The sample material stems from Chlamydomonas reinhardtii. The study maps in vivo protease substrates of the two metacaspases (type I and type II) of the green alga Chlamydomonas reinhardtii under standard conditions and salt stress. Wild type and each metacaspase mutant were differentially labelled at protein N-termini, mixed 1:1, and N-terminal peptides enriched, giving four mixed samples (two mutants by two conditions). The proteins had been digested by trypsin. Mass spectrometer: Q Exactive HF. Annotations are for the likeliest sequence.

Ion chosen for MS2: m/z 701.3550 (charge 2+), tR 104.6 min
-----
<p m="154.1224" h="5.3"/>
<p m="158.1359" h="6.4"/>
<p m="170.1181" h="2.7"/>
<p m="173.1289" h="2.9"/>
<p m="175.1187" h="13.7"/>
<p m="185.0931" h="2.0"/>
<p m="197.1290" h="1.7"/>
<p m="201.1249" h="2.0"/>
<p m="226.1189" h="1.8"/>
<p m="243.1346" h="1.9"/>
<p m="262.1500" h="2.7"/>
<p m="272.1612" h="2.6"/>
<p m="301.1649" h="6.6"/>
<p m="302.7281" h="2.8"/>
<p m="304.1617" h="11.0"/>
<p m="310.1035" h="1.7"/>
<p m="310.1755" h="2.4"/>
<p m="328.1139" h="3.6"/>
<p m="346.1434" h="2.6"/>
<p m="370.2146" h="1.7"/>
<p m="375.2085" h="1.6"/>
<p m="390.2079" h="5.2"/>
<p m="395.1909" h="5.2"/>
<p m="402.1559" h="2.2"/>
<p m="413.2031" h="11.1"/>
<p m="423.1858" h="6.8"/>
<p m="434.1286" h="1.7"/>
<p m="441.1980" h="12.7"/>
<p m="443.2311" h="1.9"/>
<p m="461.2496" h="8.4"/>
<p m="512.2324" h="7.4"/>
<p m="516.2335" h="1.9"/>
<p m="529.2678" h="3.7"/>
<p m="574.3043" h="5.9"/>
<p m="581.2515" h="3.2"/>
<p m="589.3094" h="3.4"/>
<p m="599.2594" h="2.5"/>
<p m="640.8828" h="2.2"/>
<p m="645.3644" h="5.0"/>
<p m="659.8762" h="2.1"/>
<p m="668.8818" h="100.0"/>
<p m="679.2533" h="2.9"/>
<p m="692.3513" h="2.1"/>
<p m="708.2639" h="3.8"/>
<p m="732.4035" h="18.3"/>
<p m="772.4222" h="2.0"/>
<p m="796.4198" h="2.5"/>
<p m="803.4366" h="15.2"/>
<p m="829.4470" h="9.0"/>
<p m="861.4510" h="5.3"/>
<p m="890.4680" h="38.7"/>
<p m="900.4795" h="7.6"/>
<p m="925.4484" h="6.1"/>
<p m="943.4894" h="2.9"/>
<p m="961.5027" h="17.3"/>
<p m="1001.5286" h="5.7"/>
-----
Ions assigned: 173.1289 = int(SL-CO); 175.1187 = y1; 201.1249 = int(SL); 262.1500 = y2; 272.1612 = int(SLA); 310.1035 = b3-H2O; 328.1139 = b3; 390.2079 = y4; 413.2031 = a4; 423.1858 = b4-H2O; 441.1980 = b4; 443.2311 = y5-H2O; 461.2496 = y5; 512.2324 = b5; 581.2515 = b6-H2O; 599.2594 = b6; 645.3644 = y7; 692.3513 = precursor-H2O++; 732.4035 = y8; 803.4366 = y9; 890.4680 = y10; 943.4894 = y11-H2O; 961.5027 = y11
Interpretation: (pyro)-QESLASASALAGASR, 99%
Mods: cyclisation to pyroglutamate on the N-terminus; Chemical formula: C57H96N18O23; Calculated mass: 1400.6896 Da; Precursor mass error: +4.2 ppm; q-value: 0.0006; Protein match: Uncharacterized protein (CHLRE_16g682850v5, A0A2K3CUY1); Location: 561-575; Precursor neutral mass: 1400.695 Da